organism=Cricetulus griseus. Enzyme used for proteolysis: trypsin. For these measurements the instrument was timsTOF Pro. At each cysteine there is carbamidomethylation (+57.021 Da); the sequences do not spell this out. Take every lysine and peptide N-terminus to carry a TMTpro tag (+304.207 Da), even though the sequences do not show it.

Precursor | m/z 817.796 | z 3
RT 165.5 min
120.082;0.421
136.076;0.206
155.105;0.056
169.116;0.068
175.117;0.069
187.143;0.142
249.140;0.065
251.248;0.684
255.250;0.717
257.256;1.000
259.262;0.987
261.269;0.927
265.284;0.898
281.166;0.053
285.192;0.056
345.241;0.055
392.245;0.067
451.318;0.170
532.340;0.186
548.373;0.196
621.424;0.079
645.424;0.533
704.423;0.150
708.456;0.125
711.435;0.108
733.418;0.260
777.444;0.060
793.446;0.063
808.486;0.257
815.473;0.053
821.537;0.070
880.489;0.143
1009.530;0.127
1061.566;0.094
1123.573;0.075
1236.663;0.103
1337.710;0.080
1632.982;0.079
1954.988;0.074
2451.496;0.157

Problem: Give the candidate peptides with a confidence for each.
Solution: SPPFFENLTLDLQPPK [99%]

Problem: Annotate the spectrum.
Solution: 120.08 [imm(F)], 392.25 [b1], 451.32 [y1], 548.37 [y2], 645.42 [y3], 733.42 [b4], 777.44 [y11-H2O^2], 880.49 [b5], 1009.53 [b6], 1123.57 [b7], 1236.66 [b8], 1337.71 [b9]

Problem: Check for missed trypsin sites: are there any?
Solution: Zero missed sites.

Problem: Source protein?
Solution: Cytoplasmic aconitate hydratase (H671_2g6033, A0A061IHU7), residues 672 to 687; the same sequence is also encoded elsewhere (other genes: 1).

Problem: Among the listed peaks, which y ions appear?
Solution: y1, y2 and y3.

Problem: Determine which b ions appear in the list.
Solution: b1, b4, b5, b6, b7, b8 and b9.